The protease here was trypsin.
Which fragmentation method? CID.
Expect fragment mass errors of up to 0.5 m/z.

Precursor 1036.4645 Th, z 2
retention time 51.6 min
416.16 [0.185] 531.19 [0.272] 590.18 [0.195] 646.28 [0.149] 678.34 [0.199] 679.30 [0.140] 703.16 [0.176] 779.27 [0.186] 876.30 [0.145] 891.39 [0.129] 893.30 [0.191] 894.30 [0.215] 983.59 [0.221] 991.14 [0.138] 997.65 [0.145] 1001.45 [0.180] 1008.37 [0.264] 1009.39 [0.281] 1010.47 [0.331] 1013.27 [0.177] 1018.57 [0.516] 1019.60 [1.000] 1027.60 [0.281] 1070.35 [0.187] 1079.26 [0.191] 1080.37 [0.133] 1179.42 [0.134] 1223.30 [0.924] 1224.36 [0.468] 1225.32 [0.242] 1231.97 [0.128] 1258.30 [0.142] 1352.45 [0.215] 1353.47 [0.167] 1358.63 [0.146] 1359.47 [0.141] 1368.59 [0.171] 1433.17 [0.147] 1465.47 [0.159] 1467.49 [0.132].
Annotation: 416.16 = y(3); 531.19 = y(4); 678.34 = y(5); 779.27 = y(6); 893.30 = y(7); 1008.37 = y(8); 1079.26 = y(9); 1223.30 = y(11); 1352.45 = y(12); 1465.47 = y(13); 1179.42 = b(11); 876.30 = y(7)-17; 590.18 = b(5)-17; 703.16 = b(6)-17; 1027.60 = prec-18(2+); 1080.37 = y(9) isotope; 1224.36 = y(11) isotope; 1353.47 = y(12) isotope
What it could be: {"QYEGELEGSADNTFDLQR": 0.99}
Chemical formula: C87H130N24O35
Matched intensity: 47%
Bond coverage: 10 of 17
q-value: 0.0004
Measured neutral mass: 2070.914 Da